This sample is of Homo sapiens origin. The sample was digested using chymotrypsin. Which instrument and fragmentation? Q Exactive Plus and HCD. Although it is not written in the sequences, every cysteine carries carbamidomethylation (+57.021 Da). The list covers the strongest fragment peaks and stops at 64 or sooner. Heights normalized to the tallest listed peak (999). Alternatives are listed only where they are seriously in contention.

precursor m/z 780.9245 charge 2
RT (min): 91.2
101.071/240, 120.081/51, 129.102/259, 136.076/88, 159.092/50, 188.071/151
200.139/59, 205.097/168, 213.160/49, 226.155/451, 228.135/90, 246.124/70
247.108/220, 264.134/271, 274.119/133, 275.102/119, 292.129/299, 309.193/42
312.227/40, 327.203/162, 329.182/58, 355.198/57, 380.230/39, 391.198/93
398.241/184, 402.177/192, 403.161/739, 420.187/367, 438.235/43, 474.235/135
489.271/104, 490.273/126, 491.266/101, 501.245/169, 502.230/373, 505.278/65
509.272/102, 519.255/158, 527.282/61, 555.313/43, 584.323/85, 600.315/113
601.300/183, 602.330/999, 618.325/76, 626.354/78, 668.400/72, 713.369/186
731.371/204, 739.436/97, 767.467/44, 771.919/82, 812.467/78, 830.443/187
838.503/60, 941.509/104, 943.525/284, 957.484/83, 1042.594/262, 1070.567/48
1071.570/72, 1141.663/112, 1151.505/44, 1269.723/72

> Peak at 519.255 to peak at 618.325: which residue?
The observed gap, 99.070, agrees with the residue mass of valine (V), 99.068.

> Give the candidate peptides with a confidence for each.
QYQVVLVEPKTAW
ID confidence: near certain

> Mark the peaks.
101.07 is a1, 136.08 is imm(Y), 159.09 is imm(W), 200.14 is QV-CO internal, 205.10 is y1, 213.16 is VL internal, 226.16 is PK internal, 228.14 is QV internal, 264.13 is a2, 274.12 is b2-H2O, 275.10 is b2-NH3, 292.13 is b2, 312.23 is VVL internal, 327.20 is QVV internal, 355.20 is EPK internal, 391.20 is YQV internal, 398.24 is PKTA internal, 402.18 is b3-H2O, 403.16 is b3-NH3, 420.19 is b3, 501.25 is b4-H2O, 502.23 is b4-NH3, 505.28 is y4, 519.26 is b4, 584.32 is y5-H2O, 600.32 is b5-H2O, 601.30 is b5-NH3, 602.33 is y5, 618.33 is b5, 626.35 is y11-H2O^2, 713.37 is y6-H2O, 731.37 is y6, 771.92 is prec-H2O^2, 812.47 is b7-H2O, 830.44 is y7, 941.51 is b8-H2O, 943.53 is y8, 1042.59 is y9, 1141.66 is y10, 1269.72 is y11

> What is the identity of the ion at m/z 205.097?
Assignment for m/z 205.097: y1, i.e. the last residue (W), charge 1+.

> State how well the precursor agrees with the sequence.
We calculate m/z 780.9247, so the error is -0.2 ppm.